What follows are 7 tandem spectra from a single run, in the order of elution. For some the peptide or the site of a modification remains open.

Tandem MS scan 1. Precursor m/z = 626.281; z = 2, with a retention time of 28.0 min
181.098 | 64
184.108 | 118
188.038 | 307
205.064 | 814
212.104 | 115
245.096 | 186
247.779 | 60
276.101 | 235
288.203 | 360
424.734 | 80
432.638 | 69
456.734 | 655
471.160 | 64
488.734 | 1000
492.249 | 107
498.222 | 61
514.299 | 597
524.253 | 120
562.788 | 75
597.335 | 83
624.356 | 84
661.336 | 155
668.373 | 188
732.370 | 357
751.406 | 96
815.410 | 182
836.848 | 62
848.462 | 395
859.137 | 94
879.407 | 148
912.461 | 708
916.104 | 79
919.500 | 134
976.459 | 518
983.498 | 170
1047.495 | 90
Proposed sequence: GM[Oxidation]APMAM[Dioxidation]PELR (prob. 0.50) / GM[Oxidation]APM[Dioxidation]AMPELR (prob. 0.40)
From protein: Light-independent protochlorophyllide reductase subunit B (bchB, Q9F715)
Peak annotations for the first candidate:
- y8++, 488.73
- b2, 205.06
- y4, 514.30
- y8, 976.46
- y2, 288.20
- b3, 276.10
- y7, 879.41
- y9++, 524.25
- b3-CH4SO, 212.10
- y9, 1047.50

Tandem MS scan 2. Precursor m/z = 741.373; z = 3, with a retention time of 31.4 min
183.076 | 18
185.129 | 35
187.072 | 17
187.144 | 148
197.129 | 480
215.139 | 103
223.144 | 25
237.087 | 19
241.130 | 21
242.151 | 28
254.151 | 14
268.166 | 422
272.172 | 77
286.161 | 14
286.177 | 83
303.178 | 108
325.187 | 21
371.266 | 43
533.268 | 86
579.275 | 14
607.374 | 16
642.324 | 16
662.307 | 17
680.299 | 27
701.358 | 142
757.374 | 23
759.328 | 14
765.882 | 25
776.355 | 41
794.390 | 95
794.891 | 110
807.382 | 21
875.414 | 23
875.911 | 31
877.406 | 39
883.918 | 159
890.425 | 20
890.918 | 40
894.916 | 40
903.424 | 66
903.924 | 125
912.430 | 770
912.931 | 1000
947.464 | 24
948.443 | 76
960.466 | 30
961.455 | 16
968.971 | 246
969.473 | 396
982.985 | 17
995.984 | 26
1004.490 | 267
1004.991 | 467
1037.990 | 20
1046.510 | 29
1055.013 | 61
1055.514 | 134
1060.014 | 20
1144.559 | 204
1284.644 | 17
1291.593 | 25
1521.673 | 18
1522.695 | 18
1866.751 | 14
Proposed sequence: no confident match

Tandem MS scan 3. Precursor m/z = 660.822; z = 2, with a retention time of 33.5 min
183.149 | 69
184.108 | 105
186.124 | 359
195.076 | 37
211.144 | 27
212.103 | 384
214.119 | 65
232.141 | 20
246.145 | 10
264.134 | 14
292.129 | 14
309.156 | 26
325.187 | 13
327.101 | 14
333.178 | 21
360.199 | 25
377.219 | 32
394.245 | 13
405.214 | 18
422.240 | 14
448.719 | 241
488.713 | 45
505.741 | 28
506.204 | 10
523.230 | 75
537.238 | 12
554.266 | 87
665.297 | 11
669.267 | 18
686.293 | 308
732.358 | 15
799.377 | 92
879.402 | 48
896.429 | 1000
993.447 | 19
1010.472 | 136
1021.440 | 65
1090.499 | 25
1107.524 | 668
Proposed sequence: NVPNPIYM[Dioxidation]QGR (prob. 0.90)
Calculated mass: 1319.6292 Da | Cleavages seen: 8 of 10 | From protein: Bacteriochlorophyll a protein (fmoA, Q46393)
Peak annotations:
- y7, 896.43
- y9, 1107.52
- internal-PN, 212.10
- a2, 186.12
- y5, 686.29
- y7++, 448.72
- y8, 1010.47
- internal-PN-CO, 184.11
- y6, 799.38
- y9++, 554.27
- y4, 523.23
- internal-PI-CO, 183.15
- b2, 214.12
- y7-NH3, 879.40
- y8++, 505.74
- internal-PI, 211.14
- internal-PNP, 309.16
- y3, 360.20
- y9-NH3, 1090.50
- y2, 232.14
- y8-NH3, 993.45
- y5-NH3, 669.27
- internal-PNPI, 422.24
- internal-YM[Dioxidation], 327.10
- internal-NPI, 325.19
- internal-PIYM[Dioxidation], 537.24
- internal-PIYM[Dioxidation]Q, 665.30
- y4-NH3, 506.20

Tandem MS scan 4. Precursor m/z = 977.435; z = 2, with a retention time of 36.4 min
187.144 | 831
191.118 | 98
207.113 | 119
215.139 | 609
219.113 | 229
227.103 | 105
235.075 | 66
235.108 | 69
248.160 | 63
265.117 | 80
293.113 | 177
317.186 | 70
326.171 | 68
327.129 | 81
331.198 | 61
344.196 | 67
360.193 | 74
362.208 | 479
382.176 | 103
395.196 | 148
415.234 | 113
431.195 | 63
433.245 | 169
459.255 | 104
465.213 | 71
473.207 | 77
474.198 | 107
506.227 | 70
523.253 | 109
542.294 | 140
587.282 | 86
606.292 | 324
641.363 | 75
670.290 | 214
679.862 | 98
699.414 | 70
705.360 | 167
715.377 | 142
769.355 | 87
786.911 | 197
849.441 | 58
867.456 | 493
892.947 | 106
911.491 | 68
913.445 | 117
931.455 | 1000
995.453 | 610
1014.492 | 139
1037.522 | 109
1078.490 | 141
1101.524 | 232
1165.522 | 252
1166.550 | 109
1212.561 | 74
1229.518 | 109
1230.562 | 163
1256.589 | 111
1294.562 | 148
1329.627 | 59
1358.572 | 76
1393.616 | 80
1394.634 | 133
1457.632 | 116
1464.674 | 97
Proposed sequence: TIFAYESM[Oxidation]PEVMQM[Dioxidation]TK (prob. 0.55) / TIFAYESM[Oxidation]PEVM[Dioxidation]QMTK (prob. 0.35)
From protein: magnesium chelatase (CT1955, H2VFJ5)
Peak annotations for the first candidate:
- a2, 187.14
- y8, 995.45
- b2, 215.14
- b3, 362.21
- y10-CH4SO, 1165.52
- y5, 670.29
- b4, 433.25
- y11-CH4SO, 1294.56
- y9-CH4SO, 1078.49
- y12-CH4SO, 1457.63
- b4-H2O, 415.23
- y10, 1229.52
- internal-FAY, 382.18
- y6, 769.36
- internal-M[Oxidation]PEV, 473.21
- y11, 1358.57
- internal-PEV, 326.17
- b3-H2O, 344.20
- y2, 248.16

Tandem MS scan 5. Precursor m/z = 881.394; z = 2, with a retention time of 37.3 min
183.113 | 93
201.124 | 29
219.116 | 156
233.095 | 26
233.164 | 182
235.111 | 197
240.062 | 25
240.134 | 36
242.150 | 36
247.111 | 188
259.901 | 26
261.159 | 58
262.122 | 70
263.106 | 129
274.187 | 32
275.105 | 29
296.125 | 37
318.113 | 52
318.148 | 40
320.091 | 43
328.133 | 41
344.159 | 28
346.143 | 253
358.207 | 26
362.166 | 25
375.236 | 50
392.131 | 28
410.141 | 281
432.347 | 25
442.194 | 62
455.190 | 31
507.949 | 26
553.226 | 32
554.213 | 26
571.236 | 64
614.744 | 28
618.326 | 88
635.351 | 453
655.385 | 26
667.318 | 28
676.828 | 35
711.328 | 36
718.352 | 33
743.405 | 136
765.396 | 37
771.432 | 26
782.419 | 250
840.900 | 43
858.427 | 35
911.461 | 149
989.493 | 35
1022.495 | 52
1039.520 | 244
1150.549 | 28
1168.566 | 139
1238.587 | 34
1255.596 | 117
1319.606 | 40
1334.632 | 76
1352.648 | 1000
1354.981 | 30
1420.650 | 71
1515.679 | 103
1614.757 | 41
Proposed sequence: M[Oxidation]VM[Dioxidation]PSEQEFPYTVR (prob. 0.90)
Calculated mass: 1760.7750 Da | Cleavages seen: 11 of 13 | From protein: Polyribonucleotide nucleotidyltransferase (pnp, Q8KBY3)
Peak annotations:
- y11, 1352.65
- y5, 635.35
- b3, 410.14
- b3-CH4SO, 346.14
- y6, 782.42
- y8, 1039.52
- internal-VM[Dioxidation]-CO, 235.11
- b2, 247.11
- a2, 219.12
- y7, 911.46
- y9, 1168.57
- internal-VM[Dioxidation], 263.11
- y10, 1255.60
- y12, 1515.68
- b2-CH4SO, 183.11
- y5-NH3, 618.33
- y11-H2O, 1334.63
- internal-PSEQE, 571.24
- internal-PSEQ, 442.19
- y8-NH3, 1022.50
- y3, 375.24
- y13, 1614.76
- y6-NH3, 765.40
- y11++, 676.83
- y2, 274.19
- internal-TV, 201.12
- y9-H2O, 1150.55
- b3-H2O, 392.13
- y3-NH3, 358.21

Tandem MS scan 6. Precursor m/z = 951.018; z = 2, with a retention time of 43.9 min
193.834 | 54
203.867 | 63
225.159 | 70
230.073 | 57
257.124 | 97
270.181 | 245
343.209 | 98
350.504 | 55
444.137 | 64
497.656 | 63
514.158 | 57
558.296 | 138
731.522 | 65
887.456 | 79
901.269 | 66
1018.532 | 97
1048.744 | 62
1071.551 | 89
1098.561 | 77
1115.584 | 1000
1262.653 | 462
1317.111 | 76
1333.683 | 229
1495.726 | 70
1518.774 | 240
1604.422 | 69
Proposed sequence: VAVIGQAFPYTP[Oxidation]IANPAR (prob. 0.30)
Peak annotations:
- y10, 1115.58
- y11, 1262.65
- b3, 270.18
- y14, 1518.77
- y12, 1333.68
- y10++, 558.30
- y3, 343.21
- y9, 1018.53
- internal-GQA, 257.12
- y10-NH3, 1098.56

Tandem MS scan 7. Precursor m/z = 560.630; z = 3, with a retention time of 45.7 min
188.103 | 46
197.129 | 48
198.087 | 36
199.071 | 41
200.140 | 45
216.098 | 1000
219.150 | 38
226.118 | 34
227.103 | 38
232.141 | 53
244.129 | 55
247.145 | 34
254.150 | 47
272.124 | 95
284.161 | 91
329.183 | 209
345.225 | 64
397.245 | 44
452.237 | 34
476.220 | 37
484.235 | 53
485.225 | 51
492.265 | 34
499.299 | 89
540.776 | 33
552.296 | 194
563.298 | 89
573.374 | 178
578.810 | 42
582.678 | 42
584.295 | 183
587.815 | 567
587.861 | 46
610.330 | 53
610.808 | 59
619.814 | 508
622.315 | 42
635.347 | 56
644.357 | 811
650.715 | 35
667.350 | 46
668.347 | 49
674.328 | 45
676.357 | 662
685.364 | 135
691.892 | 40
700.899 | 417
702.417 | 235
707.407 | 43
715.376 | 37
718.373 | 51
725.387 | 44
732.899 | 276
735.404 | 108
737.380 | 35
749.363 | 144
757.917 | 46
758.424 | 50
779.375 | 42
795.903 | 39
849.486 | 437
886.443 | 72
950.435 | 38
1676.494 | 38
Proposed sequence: TNILASIPVGEAM[Oxidation]LGR + a sodium ion in place of a proton (+21.982 Da) (site open) (prob. 0.90)
From protein: ATP synthase subunit alpha (atpA, Q8KAW8)
Peak annotations:
- b2, 216.10
- y13-CH4SO++, 644.36
- y13++, 676.36
- y12-CH4SO++, 587.82
- y12++, 619.81
- y14-CH4SO++, 700.90
- y14++, 732.90
- b3, 329.18
- y11-CH4SO++, 552.30
- y11++, 584.30
- y5, 563.30
- y5-CH4SO, 499.30
- y3, 345.23
- y12-H2O++, 610.81
- y2, 232.14
- y9++, 484.24
- internal-PV, 197.13
- internal-PVG, 254.15
- a2, 188.10
- y13-H2O++, 667.35
- internal-SIPV, 397.25
- b2-NH3, 199.07
- y9-NH3, 950.44
- b2-H2O, 198.09
- y9-CH4SO++, 452.24
- y4, 492.27
- y10++, 540.78

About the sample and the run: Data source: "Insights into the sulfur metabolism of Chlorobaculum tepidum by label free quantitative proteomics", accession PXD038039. Species: Chlorobaculum tepidum TLS. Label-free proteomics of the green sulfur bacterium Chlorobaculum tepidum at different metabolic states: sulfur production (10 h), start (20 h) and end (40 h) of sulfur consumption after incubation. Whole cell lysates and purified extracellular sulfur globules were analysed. Recorded for this sample: material: extracellular sulfur globules; time: 20 hours post incubation. Enzyme used for proteolysis: trypsin. Fragmentation: HCD.